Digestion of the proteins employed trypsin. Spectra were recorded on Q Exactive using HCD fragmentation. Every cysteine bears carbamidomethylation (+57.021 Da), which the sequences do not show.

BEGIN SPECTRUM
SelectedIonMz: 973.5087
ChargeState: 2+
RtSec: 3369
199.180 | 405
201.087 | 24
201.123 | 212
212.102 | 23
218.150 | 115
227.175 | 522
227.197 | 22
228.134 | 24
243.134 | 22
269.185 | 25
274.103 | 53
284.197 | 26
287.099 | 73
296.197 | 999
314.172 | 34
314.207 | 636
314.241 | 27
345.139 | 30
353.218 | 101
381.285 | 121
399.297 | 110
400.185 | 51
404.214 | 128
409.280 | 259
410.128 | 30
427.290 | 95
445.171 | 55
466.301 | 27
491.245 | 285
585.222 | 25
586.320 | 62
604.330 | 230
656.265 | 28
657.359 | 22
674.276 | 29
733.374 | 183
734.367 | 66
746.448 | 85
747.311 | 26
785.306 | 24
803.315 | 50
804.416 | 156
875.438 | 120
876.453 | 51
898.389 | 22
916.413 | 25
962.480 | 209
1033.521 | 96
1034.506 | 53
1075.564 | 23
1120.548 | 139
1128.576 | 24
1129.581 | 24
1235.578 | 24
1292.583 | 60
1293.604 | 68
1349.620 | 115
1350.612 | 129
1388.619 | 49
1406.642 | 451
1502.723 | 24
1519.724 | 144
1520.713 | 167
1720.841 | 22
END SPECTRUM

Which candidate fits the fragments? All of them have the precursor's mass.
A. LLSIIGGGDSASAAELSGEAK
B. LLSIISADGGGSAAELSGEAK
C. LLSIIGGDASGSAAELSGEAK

Answer A: LLSIIGGGDSASAAELSGEAK. Tally of matched b and y ions: 18 for A, 13 for B and 15 for C.

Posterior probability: 99%
Marked peaks:
ion	m/z
b(3)-H2O	296.197
b(3)	314.207
b(2)	227.175
y(16)	1406.642
a(2)	199.180
y(5)	491.245
b(4)-H2O	409.280
y(6)	604.330
y(2)-NH3	201.123
y(10)	962.480
y(7)	733.374
y(8)	804.416
y(17)	1519.724
y(12)	1120.548
y(15)+i	1350.612
y(4)	404.214
y(9)	875.438
y(2)	218.150
y(15)	1349.620
a(4)	399.297
y(11)	1033.521
b(4)	427.290
int GGGD	287.099
y(6)-H2O	586.320
y(14)	1292.583
int DSA	274.103
y(16)-H2O	1388.619
int AEL	314.172
int SGEA	345.139
int IIG	284.197
int AE	201.087
int IGG	228.134
y(13)	1235.578
int EL	243.134